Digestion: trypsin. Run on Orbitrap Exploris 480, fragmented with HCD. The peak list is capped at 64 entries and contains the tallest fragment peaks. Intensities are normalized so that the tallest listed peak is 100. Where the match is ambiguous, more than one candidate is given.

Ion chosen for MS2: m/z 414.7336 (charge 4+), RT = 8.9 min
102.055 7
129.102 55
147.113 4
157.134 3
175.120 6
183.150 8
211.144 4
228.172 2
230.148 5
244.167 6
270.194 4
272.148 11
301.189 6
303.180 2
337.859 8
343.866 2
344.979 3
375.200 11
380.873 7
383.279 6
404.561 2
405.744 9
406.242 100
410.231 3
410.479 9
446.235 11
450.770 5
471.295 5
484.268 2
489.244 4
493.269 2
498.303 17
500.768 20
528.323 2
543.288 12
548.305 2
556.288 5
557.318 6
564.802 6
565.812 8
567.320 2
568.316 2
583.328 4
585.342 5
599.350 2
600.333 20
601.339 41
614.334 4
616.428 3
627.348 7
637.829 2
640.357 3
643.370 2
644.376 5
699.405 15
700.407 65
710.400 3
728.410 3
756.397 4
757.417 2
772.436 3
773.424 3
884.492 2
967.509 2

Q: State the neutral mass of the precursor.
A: The calculation (m/z − 1.00728) × 4 returns 1654.905 Da.

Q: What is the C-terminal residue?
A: Arginine (R).

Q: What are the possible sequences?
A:
#1 RLLDEEKTKPAAER	near certain, 99%

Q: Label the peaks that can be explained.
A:
* 175.12 = y1+ +R
* 375.20 = y3+ +AE
* 446.24 = y4+ +A
* 543.29 = y5+ +P
* 272.15 = y5++
* 772.44 = y7+ +TK
* 450.77 = y8++ +K
* 343.87 = y9+++ +E
* 270.19 = b2+ +RL
* 383.28 = b3+ +L
* 498.30 = b4+ +D
* 627.35 = b5+ +E
* 756.40 = b6+ +E
* 884.49 = b7+ +K
* 493.27 = b8++ +T
* 557.32 = b9++ +K
* 967.51 = b8-H2O+
* 484.27 = b8-H2O++
* 548.31 = b9-H2O++
* 599.35 = a5+
* 410.23 = parent-H2O++++
* 410.48 = parent-NH3++++
* 102.06 = imm. E
Further peaks fit a co-eluting peptide: KVEGIGPK [z=2] - y1+ 147.11, b2+ 228.17, y2+ 244.17, y3+ 301.19, y5+ 471.30, y6+ 600.33, y7+ 699.41